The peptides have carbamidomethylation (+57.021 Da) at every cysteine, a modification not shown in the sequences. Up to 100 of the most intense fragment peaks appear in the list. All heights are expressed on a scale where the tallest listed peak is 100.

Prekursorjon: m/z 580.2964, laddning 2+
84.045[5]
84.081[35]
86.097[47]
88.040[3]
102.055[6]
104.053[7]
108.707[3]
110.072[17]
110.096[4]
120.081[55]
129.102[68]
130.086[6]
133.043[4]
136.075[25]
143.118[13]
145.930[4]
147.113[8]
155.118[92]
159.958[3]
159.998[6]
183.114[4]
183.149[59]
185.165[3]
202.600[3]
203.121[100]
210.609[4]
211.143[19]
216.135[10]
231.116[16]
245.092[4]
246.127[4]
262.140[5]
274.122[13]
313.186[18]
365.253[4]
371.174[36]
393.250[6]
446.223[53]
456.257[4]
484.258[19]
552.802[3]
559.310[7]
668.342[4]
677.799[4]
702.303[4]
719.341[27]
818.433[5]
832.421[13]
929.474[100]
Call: VMPICLPSKD (confidence 99%)
PTMs: only the fixed ones
Chemical formula: C50H86N12O15S2
Calculated monoisotopic mass: 1158.5777 Da
Species: Homo sapiens
What each peak is: [(262.140, "y2"), (446.223, "y4"), (559.310, "y5"), (719.341, "y6"), (832.421, "y7"), (929.474, "y8"), (231.116, "b2"), (702.303, "y6-NH3"), (203.121, "a2"), (313.186, "int. PSK"), (371.174, "int. PIC"), (484.258, "int. PICL"), (668.342, "int. PICLPS"), (84.081, "imm(K-NH3)"), (86.097, "imm(L/I)"), (88.040, "imm(D)"), (104.053, "imm(M)"), (133.043, "imm(C(cam))")]

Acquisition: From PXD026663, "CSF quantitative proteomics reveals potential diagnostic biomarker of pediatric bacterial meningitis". Organism of origin: Homo sapiens. Conditions of this sample: material: cerebrospinal fluid. The digest was prepared with trypsin. The peptides were measured on Q Exactive. The software merged each recognised isotope cluster into one peak at charge 1.